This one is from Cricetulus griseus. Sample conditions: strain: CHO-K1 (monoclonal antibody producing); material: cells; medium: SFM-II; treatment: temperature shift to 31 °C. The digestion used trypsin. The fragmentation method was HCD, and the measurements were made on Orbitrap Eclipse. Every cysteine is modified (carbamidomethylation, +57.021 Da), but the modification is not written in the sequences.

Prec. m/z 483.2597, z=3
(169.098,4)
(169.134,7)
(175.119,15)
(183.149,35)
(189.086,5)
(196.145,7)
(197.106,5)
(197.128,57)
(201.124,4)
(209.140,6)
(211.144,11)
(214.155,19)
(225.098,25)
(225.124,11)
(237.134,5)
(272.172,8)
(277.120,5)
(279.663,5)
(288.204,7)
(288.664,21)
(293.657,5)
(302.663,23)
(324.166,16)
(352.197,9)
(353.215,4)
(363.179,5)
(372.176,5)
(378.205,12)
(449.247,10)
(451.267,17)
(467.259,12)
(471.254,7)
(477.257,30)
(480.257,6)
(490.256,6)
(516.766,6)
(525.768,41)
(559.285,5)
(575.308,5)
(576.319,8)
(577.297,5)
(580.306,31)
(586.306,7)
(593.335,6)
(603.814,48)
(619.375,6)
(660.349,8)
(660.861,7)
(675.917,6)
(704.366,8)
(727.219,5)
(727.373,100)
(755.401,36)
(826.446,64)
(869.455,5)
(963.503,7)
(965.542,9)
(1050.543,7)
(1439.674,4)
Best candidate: QLGVSHVFEYIR
Estimated probability: 99%
Modified residues: none | Error: -3.2 ppm | Cleavages seen: 11 of 11 | Source protein: Ras suppressor protein 1 (Rsu1, G3HN65) | Taxon: Cricetulus griseus | Peptide ends: one end was not made by the enzyme | Order not fixed by the main ion series: none
Fragment assignments: y5 at 727.37 | y6 at 826.45 | y10 2+ at 603.81 | y8 2+ at 525.77 | y4 at 580.31 | precursor-H2O 3+ at 477.26 | int SH at 225.10 | b6-H2O 2+ at 302.66 | a2 at 214.16 | y3 at 451.27 | int VSH at 324.17 | y1 at 175.12 | b5-H2O at 467.26 | b2-NH3 at 225.12 | b7-H2O 2+ at 352.20 | b7-NH3 at 704.37 | y11 2+ at 660.35 | y7 at 963.50 | y2 at 288.20 | y8 at 1050.54 | y8-H2O 2+ at 516.77 | int HV-CO at 209.14 | b9-H2O 2+ at 490.26 | y9 2+ at 575.31 | int FE at 277.12 | int HV at 237.13